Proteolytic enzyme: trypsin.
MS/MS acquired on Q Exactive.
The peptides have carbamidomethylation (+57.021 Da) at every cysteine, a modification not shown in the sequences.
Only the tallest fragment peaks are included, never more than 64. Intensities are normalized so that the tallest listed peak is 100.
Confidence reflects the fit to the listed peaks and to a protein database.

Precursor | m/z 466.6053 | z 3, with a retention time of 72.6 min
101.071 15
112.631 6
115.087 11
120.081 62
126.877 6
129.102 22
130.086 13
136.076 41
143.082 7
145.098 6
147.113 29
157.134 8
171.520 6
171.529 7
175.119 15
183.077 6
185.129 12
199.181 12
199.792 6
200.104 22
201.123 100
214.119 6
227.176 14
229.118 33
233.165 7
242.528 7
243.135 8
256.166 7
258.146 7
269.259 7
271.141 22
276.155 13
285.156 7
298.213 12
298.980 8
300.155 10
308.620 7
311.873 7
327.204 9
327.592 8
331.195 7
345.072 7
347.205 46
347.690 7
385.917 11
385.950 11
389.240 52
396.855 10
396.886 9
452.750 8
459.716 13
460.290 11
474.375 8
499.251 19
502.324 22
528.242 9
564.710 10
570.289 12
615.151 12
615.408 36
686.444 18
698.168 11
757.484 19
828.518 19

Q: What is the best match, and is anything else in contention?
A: {"DLAQAAAAALILEK": "99%"}

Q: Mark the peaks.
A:
101.071 → imm(Q)
115.087 → internal-AA-CO
129.102 → y1-H2O
130.086 → y1-NH3
143.082 → internal-AA
147.113 → y1
157.134 → internal-LA-CO
185.129 → internal-LA
199.181 → internal-LI-CO
200.104 → internal-AQ
201.123 → a2
214.119 → internal-AAA
227.176 → internal-LI
229.118 → b2
243.135 → internal-LE
256.166 → internal-AAL
258.146 → y2-H2O
271.141 → internal-AQA
276.155 → y2
285.156 → internal-AAAA
298.213 → internal-ALI
300.155 → b3
327.204 → internal-AAAL
389.240 → y3
499.251 → b5
502.324 → y4
570.289 → b6
615.408 → y5
686.444 → y6
757.484 → y7
828.518 → y8

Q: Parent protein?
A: Putative L-ribulose-5-phosphate 4-epimerase (TPHV1_80108, A0A0B7H281, Treponema phagedenis), residues 153 to 166 (shared; other genes: 1).

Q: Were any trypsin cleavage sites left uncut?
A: None.

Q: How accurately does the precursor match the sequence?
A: m/z (calc) = 466.6048; error = +1.1 ppm.

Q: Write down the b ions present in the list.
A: b2, b3, b5 and b6.